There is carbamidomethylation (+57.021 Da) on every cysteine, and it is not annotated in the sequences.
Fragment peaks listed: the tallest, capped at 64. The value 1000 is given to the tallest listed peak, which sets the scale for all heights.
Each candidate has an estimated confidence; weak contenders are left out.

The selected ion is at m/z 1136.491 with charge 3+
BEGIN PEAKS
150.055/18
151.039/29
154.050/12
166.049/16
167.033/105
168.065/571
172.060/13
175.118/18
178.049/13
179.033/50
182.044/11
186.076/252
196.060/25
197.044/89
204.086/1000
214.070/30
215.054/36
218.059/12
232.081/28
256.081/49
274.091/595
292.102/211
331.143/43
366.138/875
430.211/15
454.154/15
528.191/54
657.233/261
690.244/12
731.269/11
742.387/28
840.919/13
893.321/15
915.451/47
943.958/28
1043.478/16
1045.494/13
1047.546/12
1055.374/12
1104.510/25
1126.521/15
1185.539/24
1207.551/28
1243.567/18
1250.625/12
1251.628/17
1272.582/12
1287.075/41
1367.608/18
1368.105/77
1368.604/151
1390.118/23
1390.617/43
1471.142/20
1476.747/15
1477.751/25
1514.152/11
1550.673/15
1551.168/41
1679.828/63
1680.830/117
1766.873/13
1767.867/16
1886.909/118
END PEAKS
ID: CGLVPVLAENYNK plus an N-glycan near 1931 Da; its composition is open
Assignment confidence: 90%
Measured neutral mass: 3406.451 Da
What each peak is:
168.065 HexNAc-2H2O oxonium
186.076 HexNAc-H2O oxonium
204.086 HexNAc oxonium
218.059 b(2)
331.143 b(3)
366.138 HexHexNAc oxonium
430.211 b(4)
528.191 Hex2HexNAc oxonium
1047.546 y(9)
1476.747 Y0
1477.751 Y0 iso1
1679.828 Y1
1680.830 Y1 iso1

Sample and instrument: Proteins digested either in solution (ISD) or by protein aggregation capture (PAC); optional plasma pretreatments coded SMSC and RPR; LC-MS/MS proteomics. Conditions of this sample: material: plasma. For digestion, trypsin was used. The spectra were recorded with HCD fragmentation.